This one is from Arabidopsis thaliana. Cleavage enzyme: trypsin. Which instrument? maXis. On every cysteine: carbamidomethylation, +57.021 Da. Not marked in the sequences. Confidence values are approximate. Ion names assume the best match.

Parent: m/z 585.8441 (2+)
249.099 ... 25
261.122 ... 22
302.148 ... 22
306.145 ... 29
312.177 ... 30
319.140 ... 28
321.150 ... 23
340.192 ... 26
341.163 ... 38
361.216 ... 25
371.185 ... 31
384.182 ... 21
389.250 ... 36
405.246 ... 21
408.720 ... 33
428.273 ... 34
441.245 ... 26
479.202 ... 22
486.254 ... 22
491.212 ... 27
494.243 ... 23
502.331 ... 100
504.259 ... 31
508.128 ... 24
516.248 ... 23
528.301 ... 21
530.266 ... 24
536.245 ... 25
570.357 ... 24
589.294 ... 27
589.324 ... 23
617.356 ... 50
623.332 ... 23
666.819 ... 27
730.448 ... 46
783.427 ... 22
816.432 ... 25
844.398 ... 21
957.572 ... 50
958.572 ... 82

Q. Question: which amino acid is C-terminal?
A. Arginine [R].

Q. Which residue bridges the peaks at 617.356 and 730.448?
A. The interval measures 113.092 and matches leucine or isoleucine (L/I), residue mass 113.084.

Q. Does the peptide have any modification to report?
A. No reportable modification.

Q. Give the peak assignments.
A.
389.250: y3
502.331: y4
617.356: y5
730.448: y6
957.572: y8
441.245: b4

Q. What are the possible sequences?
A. NVNLIDLLTR (confidence 99%)

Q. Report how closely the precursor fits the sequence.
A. Calculation gives m/z 585.8457, hence an error of -2.7 ppm.

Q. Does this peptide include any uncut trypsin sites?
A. Zero.

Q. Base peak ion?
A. Peak m/z 502.331 -> y4: the last 4 residues (LLTR), charge 1+.

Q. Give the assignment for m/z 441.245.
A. m/z 441.245 is b4: the first 4 residues (NVNL), charge 1+.